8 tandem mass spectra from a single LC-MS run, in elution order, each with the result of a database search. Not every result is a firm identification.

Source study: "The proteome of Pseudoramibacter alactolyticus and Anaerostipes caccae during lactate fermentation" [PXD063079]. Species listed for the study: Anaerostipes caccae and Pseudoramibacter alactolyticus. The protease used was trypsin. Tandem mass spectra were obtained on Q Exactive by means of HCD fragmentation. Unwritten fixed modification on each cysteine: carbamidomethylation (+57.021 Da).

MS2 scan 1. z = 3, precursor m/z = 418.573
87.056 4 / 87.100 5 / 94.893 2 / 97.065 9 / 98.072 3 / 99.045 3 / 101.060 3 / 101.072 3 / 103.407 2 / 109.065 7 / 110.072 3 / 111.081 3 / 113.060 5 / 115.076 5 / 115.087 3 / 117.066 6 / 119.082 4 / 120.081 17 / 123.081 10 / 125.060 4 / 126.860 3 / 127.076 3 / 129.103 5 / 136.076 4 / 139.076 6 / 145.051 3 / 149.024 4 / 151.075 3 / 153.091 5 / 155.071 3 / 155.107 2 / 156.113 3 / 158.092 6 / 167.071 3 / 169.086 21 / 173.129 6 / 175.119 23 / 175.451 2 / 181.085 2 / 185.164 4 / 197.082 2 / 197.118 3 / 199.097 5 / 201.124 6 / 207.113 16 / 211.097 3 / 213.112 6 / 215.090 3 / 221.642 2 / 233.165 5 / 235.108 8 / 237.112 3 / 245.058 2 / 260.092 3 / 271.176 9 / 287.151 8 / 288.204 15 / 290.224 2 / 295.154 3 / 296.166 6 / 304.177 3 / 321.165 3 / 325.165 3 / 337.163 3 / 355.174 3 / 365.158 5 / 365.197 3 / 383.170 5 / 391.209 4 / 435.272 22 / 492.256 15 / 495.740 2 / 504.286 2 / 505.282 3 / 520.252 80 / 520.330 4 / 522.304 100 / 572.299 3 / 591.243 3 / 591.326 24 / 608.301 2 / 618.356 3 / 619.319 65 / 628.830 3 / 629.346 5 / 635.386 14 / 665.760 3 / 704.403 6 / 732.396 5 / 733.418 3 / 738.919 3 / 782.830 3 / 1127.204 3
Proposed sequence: FRSEVISFLR (0.99)
Mods: none | Calculated monoisotopic mass: 1252.6928 Da | Matched intensity: 61%
Identified fragments: 120.081 -> immonium F | 158.092 -> y1-NH3 | 173.129 -> IS-CO internal | 175.119 -> y1 | 201.124 -> IS internal | 207.113 -> SF-CO internal | 235.108 -> SF internal | 271.176 -> y2-NH3 | 287.151 -> b2-NH3 | 288.204 -> y2 | 304.177 -> b2 | 391.209 -> b3 | 435.272 -> y3 | 492.256 -> a4 | 505.282 -> y4-NH3 | 520.252 -> b4 | 522.304 -> y4 | 591.326 -> a5 | 618.356 -> y5-NH3 | 619.319 -> b5 | 635.386 -> y5

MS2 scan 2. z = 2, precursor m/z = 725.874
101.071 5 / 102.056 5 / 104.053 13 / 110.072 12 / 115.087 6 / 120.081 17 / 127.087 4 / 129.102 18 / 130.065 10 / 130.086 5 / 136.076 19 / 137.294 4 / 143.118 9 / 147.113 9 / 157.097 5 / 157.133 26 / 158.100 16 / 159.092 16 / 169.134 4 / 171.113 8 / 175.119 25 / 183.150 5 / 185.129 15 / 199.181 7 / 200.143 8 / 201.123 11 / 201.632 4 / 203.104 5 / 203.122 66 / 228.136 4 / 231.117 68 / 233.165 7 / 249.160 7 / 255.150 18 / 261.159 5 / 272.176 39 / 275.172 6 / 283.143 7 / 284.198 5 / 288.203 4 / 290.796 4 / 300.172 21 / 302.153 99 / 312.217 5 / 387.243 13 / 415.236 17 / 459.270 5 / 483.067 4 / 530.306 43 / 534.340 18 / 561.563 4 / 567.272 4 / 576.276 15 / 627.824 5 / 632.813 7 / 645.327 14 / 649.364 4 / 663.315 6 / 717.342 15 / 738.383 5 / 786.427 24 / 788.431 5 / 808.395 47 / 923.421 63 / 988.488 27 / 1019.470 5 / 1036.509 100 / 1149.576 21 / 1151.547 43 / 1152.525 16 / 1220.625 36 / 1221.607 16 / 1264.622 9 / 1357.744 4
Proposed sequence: MVAIIDYDAGNIR (0.99)
Mods: none | Calculated monoisotopic mass: 1449.7286 Da | Matched intensity: 58%
Identified fragments: 104.053 -> immonium M | 136.076 -> immonium Y | 143.118 -> VA-CO internal | 157.133 -> AI-CO internal | 171.113 -> VA internal | 175.119 -> y1 | 185.129 -> AI internal | 203.122 -> a2 | 228.136 -> NI internal | 231.117 -> b2 | 284.198 -> VAI internal | 288.203 -> y2 | 302.153 -> b3 | 387.243 -> a4 | 415.236 -> b4 | 459.270 -> y4 | 530.306 -> y5 | 645.327 -> y6 | 808.395 -> y7 | 923.421 -> y8 | 1019.470 -> y9-NH3 | 1036.509 -> y9 | 1149.576 -> y10 | 1220.625 -> y11

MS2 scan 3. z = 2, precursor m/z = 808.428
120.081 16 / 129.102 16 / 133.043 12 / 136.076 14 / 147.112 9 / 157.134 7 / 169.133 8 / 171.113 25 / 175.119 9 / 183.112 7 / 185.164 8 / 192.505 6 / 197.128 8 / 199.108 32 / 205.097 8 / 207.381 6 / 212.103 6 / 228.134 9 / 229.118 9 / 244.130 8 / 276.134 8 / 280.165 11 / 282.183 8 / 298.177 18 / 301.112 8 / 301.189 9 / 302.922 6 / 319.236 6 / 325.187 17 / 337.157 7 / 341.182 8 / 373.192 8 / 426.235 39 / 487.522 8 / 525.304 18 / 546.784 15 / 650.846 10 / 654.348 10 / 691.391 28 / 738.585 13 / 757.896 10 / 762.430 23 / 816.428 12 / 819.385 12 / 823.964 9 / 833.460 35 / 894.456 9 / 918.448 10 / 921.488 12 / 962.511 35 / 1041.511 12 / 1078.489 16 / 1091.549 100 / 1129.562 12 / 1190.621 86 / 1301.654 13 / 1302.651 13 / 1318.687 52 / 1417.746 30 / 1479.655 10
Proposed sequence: TPVQVEEAAGFVVNR (0.99)
Mods: none | Calculated monoisotopic mass: 1614.8366 Da | Matched intensity: 69%
Identified fragments: 120.081 -> immonium F | 169.133 -> PV-CO internal | 171.113 -> a2 | 175.119 -> y1 | 197.128 -> PV internal | 199.108 -> b2 | 205.097 -> GF internal | 228.134 -> VQ internal | 229.118 -> VE internal | 276.134 -> AGF internal | 280.165 -> b3-H2O | 298.177 -> b3 | 325.187 -> PVQ internal | 426.235 -> b4 | 525.304 -> b5 | 654.348 -> b6 | 691.391 -> y6 | 757.896 -> y14++ | 762.430 -> y7 | 833.460 -> y8 | 962.511 -> y9 | 1091.549 -> y10 | 1129.562 -> b11 | 1190.621 -> y11 | 1301.654 -> y12-NH3 | 1302.651 -> y12-NH3 iso1 | 1318.687 -> y12 | 1417.746 -> y13

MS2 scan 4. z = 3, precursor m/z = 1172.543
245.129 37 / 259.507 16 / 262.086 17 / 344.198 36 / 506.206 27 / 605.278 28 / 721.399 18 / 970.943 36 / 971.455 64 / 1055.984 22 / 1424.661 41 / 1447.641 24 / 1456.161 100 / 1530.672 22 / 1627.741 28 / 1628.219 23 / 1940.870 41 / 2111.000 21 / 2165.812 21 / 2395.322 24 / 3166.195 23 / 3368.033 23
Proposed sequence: TCPFVPGNASGM[+15.9949]AVGLPEGQMGNSEVGHLNMGAGR (0.60) / anything else (0.40)
Identified fragments: 245.129 -> PF internal | 262.086 -> b2 | 344.198 -> PFV internal | 506.206 -> b4 | 605.278 -> b5 | 970.943 -> y19++ | 1055.984 -> y21++ | 1447.641 -> b29-NH3++ | 1456.161 -> b29++ | 1627.741 -> y33++ | 1940.870 -> y19 | 2111.000 -> y21

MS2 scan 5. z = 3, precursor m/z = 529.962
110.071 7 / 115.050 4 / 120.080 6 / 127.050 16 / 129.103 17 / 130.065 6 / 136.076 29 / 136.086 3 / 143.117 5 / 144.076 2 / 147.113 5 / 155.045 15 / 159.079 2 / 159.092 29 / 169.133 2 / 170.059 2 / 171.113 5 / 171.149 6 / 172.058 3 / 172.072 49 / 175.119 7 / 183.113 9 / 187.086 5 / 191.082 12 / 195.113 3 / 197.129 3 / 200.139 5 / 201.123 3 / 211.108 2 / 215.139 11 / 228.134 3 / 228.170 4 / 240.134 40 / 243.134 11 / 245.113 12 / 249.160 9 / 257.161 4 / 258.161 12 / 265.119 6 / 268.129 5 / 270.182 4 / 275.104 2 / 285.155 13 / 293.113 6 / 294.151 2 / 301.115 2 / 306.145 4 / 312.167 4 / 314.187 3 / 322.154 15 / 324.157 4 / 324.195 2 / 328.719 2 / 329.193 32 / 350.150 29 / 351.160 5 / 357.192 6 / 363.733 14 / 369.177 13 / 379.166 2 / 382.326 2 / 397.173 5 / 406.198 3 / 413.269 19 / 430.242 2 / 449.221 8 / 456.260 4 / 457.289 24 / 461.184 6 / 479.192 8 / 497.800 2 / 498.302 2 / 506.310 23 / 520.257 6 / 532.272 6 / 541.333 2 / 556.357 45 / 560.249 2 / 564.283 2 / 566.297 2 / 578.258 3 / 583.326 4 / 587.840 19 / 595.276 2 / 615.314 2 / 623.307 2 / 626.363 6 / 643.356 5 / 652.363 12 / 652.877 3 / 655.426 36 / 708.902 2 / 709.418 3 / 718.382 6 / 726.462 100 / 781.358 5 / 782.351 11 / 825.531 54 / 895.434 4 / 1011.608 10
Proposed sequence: GNLEYWVAVVKPGR (0.99)
Mods: none | Calculated monoisotopic mass: 1586.8569 Da | Matched intensity: 71%
Identified fragments: 136.076 -> immonium Y | 143.117 -> VA-CO internal | 144.076 -> a2 | 155.045 -> b2-NH3 | 159.092 -> immonium W | 171.113 -> VA internal | 172.072 -> b2 | 175.119 -> y1 | 200.139 -> NL-CO internal | 215.139 -> LE-CO internal | 228.134 -> NL internal | 228.170 -> VK internal | 243.134 -> LE internal | 257.161 -> a3 | 265.119 -> EY-CO internal | 268.129 -> b3-NH3 | 270.182 -> VAV internal | 275.104 -> EY-H2O internal | 285.155 -> b3 | 293.113 -> EY internal | 312.167 -> y3-NH3 | 322.154 -> YW-CO internal | 329.193 -> y3 | 350.150 -> YW internal | 357.192 -> WVA internal | 363.733 -> y7++ | 397.173 -> b4-NH3 | 406.198 -> LEY internal | 413.269 -> y8++ | 449.221 -> YWV internal | 456.260 -> WVAV internal | 457.289 -> y4 | 461.184 -> EYW-H2O internal | 479.192 -> EYW internal | 497.800 -> y9-NH3++ | 498.302 -> y9-NH3++ iso1 | 506.310 -> y9++ | 520.257 -> YWVA internal | 556.357 -> y5 | 578.258 -> EYWV internal | 587.840 -> y10++ | 643.356 -> y11-H2O++ | 652.363 -> y11++ | 655.426 -> y6 | 708.902 -> y12++ | 726.462 -> y7 | 825.531 -> y8 | 1011.608 -> y9

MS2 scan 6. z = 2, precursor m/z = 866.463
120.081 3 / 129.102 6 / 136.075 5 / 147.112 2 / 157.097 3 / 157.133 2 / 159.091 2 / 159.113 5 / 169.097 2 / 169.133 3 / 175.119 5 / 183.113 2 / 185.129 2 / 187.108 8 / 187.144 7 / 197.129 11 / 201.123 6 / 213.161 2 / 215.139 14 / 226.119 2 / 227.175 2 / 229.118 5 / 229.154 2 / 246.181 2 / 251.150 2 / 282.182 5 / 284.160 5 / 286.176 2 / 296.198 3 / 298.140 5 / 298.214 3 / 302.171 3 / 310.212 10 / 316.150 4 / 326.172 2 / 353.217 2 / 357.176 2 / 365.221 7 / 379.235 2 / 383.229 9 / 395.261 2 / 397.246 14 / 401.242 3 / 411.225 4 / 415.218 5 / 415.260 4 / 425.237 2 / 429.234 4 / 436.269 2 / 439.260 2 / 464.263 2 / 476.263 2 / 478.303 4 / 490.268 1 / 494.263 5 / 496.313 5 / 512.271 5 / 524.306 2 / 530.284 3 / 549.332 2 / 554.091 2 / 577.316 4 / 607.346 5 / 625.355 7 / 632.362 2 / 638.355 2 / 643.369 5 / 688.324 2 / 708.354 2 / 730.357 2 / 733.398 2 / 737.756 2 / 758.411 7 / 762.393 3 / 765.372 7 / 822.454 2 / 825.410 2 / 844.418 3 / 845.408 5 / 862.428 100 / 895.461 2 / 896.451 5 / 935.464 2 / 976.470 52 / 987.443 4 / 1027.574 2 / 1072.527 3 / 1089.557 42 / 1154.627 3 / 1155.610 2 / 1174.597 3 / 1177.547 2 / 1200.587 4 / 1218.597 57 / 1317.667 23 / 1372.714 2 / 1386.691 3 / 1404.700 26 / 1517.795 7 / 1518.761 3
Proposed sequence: LTLSVELNPGMTAMVR (0.99)
Mods: none | Calculated monoisotopic mass: 1730.9059 Da | Matched intensity: 73%
Identified fragments: 159.113 -> SV-CO internal | 169.097 -> SV-H2O internal | 175.119 -> y1 | 183.113 -> LS-H2O internal | 187.108 -> SV internal | 187.144 -> a2 | 197.129 -> b2-H2O | 201.123 -> LS internal | 215.139 -> b2 | 229.118 -> VE internal | 284.160 -> TLS-H2O internal | 298.140 -> SVE-H2O internal | 302.171 -> TLS internal | 310.212 -> b3-H2O | 316.150 -> SVE internal | 357.176 -> ELN internal | 397.246 -> b4-H2O | 401.242 -> TLSV internal | 415.260 -> b4 | 429.234 -> LSVE internal | 476.263 -> y4 | 496.313 -> b5-H2O | 577.316 -> y5 | 625.355 -> b6-H2O | 643.369 -> b6 | 708.354 -> y6 | 765.372 -> y7 | 844.418 -> y8-H2O | 845.408 -> y8-NH3 | 862.428 -> y8 | 976.470 -> y9 | 1072.527 -> y10-NH3 | 1089.557 -> y10 | 1155.610 -> b11 | 1200.587 -> y11-H2O | 1218.597 -> y11 | 1317.667 -> y12 | 1386.691 -> y13-H2O | 1404.700 -> y13 | 1517.795 -> y14

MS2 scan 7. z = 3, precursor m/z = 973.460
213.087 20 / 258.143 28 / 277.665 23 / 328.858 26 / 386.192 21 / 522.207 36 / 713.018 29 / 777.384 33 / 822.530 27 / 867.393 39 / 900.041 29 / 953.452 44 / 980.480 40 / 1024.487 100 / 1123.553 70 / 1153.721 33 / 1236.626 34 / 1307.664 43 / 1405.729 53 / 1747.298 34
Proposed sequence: M[+15.9949]ASLADYVISDAM[+15.9949]NPALVASTQWFER (0.90)
Mods: oxidation on M1 and oxidation on M13 | Calculated monoisotopic mass: 2917.3626 Da | Matched intensity: 52%
Identified fragments: 258.143 -> VAS internal | 867.393 -> b8 | 953.452 -> y7 | 980.480 -> b9 | 1024.487 -> y8 | 1123.553 -> y9 | 1236.626 -> y10 | 1307.664 -> y11

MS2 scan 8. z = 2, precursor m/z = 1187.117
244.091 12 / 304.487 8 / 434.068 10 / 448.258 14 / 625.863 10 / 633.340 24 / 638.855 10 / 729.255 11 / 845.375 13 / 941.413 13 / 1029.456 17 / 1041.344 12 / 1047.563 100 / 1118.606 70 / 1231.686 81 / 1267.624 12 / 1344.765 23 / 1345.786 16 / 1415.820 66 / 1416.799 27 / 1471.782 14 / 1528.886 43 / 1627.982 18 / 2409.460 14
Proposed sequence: AMNEGNEVIAILAPAFVGQFGPK (0.90)
Mods: none | Calculated monoisotopic mass: 2372.2199 Da | Matched intensity: 77%
Identified fragments: 244.091 -> NE internal | 448.258 -> y4 | 633.340 -> y6 | 729.255 -> b7-NH3 | 941.413 -> b9-NH3 | 1029.456 -> b10 | 1047.563 -> y10 | 1118.606 -> y11 | 1231.686 -> y12 | 1344.765 -> y13 | 1415.820 -> y14 | 1528.886 -> y15 | 1627.982 -> y16